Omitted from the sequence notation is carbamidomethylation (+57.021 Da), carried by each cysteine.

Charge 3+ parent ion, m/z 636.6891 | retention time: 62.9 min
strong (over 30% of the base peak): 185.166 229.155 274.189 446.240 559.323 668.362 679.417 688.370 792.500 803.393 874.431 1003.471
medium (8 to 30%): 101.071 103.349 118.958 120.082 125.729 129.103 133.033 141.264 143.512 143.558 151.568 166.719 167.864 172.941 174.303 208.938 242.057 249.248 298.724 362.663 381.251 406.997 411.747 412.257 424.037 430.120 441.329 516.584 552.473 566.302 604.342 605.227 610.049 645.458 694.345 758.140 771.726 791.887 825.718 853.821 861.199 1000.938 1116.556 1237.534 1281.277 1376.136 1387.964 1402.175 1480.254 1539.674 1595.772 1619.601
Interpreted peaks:
- y2, 274.189
- y4, 446.240
- y5, 559.323
- y6, 688.370
- y7, 803.393
- y8, 874.431
- y9, 1003.471
- y10, 1116.556
- b4, 412.257
- b7, 679.417
- b8, 792.500
- a2, 185.166
- PGII internal, 381.251
- imm(Q), 101.071
First choice: VIQAPGIIIEADEIGDVR
Certainty: secure, 99%
Chemical formula: C84H142N22O28
Calculated mass: 1907.0364 Da
Error: +4.8 ppm
Protein match: Xin actin-binding repeat-containing protein 2 (XIRP2, A4UGR9)
Position in protein: 1389-1406
Precursor neutral mass: 1907.045 Da

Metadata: Derived from Homo sapiens. Recorded for this sample: clinical group: histologically normal; time: adult; material: heart; extract: basic reversed-phase peptide fractionation; method: basic reversed-phase fractionation, LTQ Orbitrap Velos; fraction: 25. Proteins were digested with trypsin. Acquired with HCD fragmentation.